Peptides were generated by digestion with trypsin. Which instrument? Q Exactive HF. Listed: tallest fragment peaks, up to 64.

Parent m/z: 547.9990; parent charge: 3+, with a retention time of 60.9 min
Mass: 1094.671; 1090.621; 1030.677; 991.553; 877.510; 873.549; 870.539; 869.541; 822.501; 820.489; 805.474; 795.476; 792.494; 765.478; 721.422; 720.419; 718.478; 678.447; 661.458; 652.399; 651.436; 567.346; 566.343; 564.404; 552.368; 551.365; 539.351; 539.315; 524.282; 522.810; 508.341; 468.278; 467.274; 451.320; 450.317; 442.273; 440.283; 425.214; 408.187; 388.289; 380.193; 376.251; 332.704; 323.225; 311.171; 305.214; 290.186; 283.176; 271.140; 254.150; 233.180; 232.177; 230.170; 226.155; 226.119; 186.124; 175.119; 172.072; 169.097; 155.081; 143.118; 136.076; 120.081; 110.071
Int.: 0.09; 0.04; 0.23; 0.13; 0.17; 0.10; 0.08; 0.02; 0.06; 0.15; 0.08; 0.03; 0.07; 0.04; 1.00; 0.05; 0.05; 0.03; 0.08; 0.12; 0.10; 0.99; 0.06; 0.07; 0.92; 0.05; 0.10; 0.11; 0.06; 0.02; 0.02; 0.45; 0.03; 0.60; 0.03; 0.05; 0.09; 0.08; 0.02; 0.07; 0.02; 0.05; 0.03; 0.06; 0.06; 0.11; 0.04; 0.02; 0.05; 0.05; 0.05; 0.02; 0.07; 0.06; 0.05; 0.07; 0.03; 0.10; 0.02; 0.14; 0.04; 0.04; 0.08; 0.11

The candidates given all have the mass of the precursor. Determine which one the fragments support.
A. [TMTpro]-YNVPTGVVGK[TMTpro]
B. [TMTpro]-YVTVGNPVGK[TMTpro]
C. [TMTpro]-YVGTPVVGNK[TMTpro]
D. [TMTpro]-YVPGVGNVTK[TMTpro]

D fits best. Count the b and y ions that match: 3 for A, 4 for B, 3 for C and 12 for D.

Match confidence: 0.99
Assigned peaks: [(136.076, "Imm-Y"), (155.081, "internal PG"), (172.072, "internal GN"), (254.150, "internal VPG"), (271.140, "internal VGN"), (305.214, "whole tag"), (311.171, "internal PGVG"), (425.214, "internal PGVGN"), (440.283, "a1"), (451.320, "y1"), (468.278, "b1"), (524.282, "internal PGVGNV"), (539.351, "a2"), (552.368, "y2"), (567.346, "b2"), (651.436, "y3"), (721.422, "b4"), (765.478, "y4"), (792.494, "a5"), (805.474, "y5-NH3"), (820.489, "b5"), (822.501, "y5"), (877.510, "b6"), (991.553, "b7"), (1090.621, "b8")]